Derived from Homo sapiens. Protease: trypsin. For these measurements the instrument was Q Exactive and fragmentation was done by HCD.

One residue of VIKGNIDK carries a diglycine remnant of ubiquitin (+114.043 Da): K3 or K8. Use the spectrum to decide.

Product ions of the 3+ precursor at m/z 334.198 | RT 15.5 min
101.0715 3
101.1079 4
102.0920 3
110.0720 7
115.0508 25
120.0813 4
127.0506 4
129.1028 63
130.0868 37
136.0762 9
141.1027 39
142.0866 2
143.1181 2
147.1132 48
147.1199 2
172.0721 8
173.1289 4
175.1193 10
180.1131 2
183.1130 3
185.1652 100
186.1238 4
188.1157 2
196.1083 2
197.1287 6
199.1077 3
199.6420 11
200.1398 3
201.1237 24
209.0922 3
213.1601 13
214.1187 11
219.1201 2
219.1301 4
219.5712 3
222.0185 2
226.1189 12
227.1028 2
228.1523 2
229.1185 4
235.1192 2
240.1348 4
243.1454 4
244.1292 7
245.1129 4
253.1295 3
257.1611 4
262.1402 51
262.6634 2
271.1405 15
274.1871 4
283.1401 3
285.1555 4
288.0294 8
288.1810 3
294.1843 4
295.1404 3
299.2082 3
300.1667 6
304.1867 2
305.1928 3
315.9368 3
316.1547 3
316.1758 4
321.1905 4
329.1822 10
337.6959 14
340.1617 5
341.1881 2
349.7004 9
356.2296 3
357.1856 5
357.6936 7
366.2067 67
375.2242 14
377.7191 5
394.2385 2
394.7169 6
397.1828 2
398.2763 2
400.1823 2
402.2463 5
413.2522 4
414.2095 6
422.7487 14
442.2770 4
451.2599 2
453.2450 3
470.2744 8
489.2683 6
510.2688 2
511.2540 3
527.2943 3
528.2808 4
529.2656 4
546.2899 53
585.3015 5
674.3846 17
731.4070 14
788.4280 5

y1 at 147.1132, y2 at 262.1402 and y5 at 546.2899 can be matched with the modification on K3, but not with it on K8. It sits on K3: VIK[+114.0429]GNIDK.

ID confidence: 99%
Annotation:
ion	m/z
a2	185.17
y1-H2O	129.10
y5	546.29
y2	262.14
y1	147.11
y1-NH3	130.09
y3	375.22
b2	213.16
y2-H2O	244.13
y4	489.27
y6++	394.72
internal K[+114.0429]GN	414.21
y6	788.43
y5-NH3	529.27
y2-NH3	245.11
y5-H2O	528.28
internal IK[+114.0429]G	413.25
internal GNI	285.16
Imm-K	101.11
internal IK[+114.0429]GN	527.29
internal GNID	400.18
y3++	188.12
b3++	228.15
y7++	451.26